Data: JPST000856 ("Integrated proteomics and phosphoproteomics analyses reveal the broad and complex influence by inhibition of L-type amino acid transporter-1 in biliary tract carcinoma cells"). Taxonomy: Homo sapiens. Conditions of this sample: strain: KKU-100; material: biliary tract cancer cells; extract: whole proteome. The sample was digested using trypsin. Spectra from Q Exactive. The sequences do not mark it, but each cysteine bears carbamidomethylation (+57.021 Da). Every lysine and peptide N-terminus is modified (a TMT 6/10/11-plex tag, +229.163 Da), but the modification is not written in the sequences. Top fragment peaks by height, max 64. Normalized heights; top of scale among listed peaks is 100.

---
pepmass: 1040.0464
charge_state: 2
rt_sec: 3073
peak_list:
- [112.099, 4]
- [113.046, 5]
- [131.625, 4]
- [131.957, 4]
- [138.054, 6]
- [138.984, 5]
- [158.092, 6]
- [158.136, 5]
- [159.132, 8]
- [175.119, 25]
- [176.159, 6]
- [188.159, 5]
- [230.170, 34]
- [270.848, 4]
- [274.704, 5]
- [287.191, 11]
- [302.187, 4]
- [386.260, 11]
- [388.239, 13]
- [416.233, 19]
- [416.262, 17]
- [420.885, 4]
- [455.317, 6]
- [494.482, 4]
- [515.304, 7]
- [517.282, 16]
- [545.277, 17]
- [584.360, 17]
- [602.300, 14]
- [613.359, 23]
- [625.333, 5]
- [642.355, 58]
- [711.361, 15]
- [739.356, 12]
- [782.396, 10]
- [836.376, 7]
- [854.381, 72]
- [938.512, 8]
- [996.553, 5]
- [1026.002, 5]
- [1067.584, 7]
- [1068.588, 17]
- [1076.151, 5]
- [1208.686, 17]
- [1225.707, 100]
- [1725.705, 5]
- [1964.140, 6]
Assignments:
mz,ion
175.119,y1 +R
416.262,y3 +QL
642.355,y5 +PE
1225.707,y8 +PKE
613.359,y8++
287.191,b1 +G
416.233,b2 +E
545.277,b3 +E
602.300,b4 +G
739.356,b5 +H
854.381,b6 +D
158.092,y1-NH3
625.333,y5-NH3
1208.686,y8-NH3
836.376,b6-H2O
388.239,a2
517.282,a3
711.361,a5
455.317,int(PK)
584.360,int(PKE)
938.512,int(PKEPEQ)
230.170,intact tag
Suggested sequence: GEEGHDPKEPEQLR - confident
Precursor mass error: -0.8 ppm | Bond coverage: 9 of 13 | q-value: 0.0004 | Precursor neutral mass: 2078.078 Da | Order not shown by the fragments: P7-E9, P10-E11, Q12-L13